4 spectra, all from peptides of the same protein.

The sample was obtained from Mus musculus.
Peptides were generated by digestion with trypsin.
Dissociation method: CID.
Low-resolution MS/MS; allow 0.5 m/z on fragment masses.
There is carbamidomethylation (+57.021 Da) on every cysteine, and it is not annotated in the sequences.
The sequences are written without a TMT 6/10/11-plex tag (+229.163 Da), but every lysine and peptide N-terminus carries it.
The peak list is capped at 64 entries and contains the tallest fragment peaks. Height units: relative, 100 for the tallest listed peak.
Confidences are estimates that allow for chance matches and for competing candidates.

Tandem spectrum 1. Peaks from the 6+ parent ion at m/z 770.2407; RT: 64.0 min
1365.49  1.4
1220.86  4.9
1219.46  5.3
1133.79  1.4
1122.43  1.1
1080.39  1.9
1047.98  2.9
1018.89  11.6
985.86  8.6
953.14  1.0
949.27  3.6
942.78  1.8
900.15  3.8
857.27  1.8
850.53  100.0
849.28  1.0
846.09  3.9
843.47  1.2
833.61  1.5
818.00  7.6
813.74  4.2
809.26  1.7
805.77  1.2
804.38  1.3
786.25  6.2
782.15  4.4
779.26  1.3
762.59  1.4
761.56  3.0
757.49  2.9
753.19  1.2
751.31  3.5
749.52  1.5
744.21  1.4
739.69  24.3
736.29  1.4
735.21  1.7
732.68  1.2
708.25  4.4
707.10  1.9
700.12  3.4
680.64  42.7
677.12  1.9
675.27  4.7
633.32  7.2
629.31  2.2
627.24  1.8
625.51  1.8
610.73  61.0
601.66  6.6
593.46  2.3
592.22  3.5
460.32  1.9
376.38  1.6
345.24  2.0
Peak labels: 610.73 (y9²⁺), 708.25 (y4), 949.27 (b12²⁺), 985.86 (b22³⁺), 1018.89 (b23³⁺), 1219.46 (y9)
Match: KKPGLAPSEETAPQPHAAAQQEVSQEPPDTTDGCK
Certainty: high, 99%

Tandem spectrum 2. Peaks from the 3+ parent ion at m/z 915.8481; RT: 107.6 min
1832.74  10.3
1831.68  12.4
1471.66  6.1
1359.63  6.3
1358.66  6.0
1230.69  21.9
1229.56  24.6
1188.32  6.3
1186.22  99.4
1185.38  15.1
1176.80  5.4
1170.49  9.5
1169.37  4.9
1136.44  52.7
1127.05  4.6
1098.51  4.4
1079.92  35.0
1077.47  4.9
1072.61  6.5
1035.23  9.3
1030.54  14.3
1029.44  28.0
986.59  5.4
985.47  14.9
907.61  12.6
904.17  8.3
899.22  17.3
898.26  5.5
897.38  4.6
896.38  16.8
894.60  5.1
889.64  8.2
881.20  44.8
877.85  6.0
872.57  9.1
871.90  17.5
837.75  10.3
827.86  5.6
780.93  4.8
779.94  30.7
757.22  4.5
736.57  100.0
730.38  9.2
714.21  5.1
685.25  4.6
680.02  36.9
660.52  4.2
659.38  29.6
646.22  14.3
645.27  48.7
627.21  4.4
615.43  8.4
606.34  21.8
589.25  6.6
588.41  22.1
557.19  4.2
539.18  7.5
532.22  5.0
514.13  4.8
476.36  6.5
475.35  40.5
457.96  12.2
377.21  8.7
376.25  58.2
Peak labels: 376.25 (y1), 377.21 (y1 iso1), 457.96 (y7²⁺), 475.35 (y2), 476.36 (y2 iso1), 514.13 (b3-H2O), 532.22 (b3), 588.41 (y3), 589.25 (y3 iso1), 615.43 (b10²⁺), 627.21 (b4-H2O), 645.27 (b4), 646.22 (b4 iso1), 659.38 (y4), 660.52 (y4 iso1), 680.02 (b11²⁺), 685.25 (y12-H2O²⁺), 730.38 (y5), 736.57 (b12²⁺), 779.94 (b13²⁺), 837.75 (b14²⁺), 871.90 (b15-H2O²⁺), 881.20 (b15²⁺), 896.38 (y7-H2O), 907.61 (b16-H2O²⁺), 985.47 (y8), 986.59 (y8 iso1), 1029.44 (b8), 1030.54 (b8 iso1), 1035.23 (b19-H2O²⁺), 1072.61 (y9), 1079.92 (b20²⁺), 1098.51 (y20-H2O²⁺), 1127.05 (b21-H2O²⁺), 1136.44 (b21²⁺), 1170.49 (y10-NH3), 1176.80 (b22-H2O²⁺), 1185.38 (b22²⁺), 1229.56 (b10), 1230.69 (b10 iso1), 1358.66 (b11), 1359.63 (b11 iso1), 1471.66 (b12), 1831.68 (b16), 1832.74 (b16 iso1)
Match: SNTLPTSVTVEISDSAPSAALVK
Certainty: high, 99%

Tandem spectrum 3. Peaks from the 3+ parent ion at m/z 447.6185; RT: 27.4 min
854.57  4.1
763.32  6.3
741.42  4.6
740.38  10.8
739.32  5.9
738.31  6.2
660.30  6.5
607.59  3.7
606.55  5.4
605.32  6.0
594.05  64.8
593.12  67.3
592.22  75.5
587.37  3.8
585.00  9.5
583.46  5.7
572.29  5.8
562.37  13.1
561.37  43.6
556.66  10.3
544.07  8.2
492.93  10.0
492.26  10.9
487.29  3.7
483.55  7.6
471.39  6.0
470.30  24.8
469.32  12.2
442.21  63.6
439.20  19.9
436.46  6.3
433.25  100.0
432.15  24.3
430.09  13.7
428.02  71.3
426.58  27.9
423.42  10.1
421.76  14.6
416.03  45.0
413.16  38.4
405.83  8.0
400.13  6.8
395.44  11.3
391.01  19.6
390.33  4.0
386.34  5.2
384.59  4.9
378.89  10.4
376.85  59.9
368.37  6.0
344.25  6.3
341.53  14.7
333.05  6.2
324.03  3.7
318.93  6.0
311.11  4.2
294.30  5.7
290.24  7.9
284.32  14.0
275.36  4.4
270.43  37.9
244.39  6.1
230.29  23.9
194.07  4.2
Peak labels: 341.53 (b4²⁺), 386.34 (b1), 391.01 (b5²⁺), 428.02 (y6²⁺), 469.32 (b2-H2O or y7-H2O²⁺), 470.30 (b2-NH3), 471.39 (b2-NH3 iso1), 487.29 (b2), 561.37 (y3), 562.37 (y3 iso1), 660.30 (y4), 854.57 (y6)
Match: RTPPVNAK
Certainty: high, 98%

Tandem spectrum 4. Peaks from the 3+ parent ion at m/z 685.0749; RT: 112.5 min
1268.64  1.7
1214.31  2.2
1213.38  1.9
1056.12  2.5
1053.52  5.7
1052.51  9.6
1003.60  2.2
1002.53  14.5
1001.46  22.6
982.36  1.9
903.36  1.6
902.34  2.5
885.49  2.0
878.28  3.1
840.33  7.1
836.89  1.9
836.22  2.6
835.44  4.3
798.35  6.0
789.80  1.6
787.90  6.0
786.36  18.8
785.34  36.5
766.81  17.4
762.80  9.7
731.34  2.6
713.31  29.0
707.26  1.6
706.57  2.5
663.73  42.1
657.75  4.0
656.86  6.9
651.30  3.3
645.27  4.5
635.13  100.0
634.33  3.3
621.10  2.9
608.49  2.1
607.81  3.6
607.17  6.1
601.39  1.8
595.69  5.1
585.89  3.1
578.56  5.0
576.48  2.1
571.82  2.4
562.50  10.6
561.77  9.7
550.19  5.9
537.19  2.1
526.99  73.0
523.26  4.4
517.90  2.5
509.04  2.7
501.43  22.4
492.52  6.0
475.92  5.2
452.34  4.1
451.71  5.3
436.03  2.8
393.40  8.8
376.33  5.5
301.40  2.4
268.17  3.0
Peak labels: 376.33 (y1), 393.40 (y5²⁺), 501.43 (b7²⁺), 526.99 (y8²⁺), 537.19 (b3-H2O), 576.48 (y9²⁺), 635.13 (b10²⁺), 706.57 (y11²⁺), 766.81 (b13-H2O²⁺ or b13-NH3²⁺), 785.34 (y5), 786.36 (y5 iso1), 798.35 (y13²⁺), 902.34 (b6), 903.36 (b6 iso1), 1001.46 (b7), 1002.53 (b7 iso1), 1052.51 (y8), 1053.52 (y8 iso1), 1268.64 (b10)
Match: DLPSFLVPGLPSPQK
Certainty: high, 99%

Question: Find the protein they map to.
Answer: Capping protein-inhibiting regulator of actin dynamics (Cracd, Q5PR69).

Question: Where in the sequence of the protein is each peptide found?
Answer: RTPPVNAK (782-789), KKPGLAPSEETAPQPHAAAQQEVSQEPPDTTDGCK (818-852), DLPSFLVPGLPSPQK (856-870), SNTLPTSVTVEISDSAPSAALVK (1230-1252).

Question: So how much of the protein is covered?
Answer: 81 of 1291 amino acid residues (6%).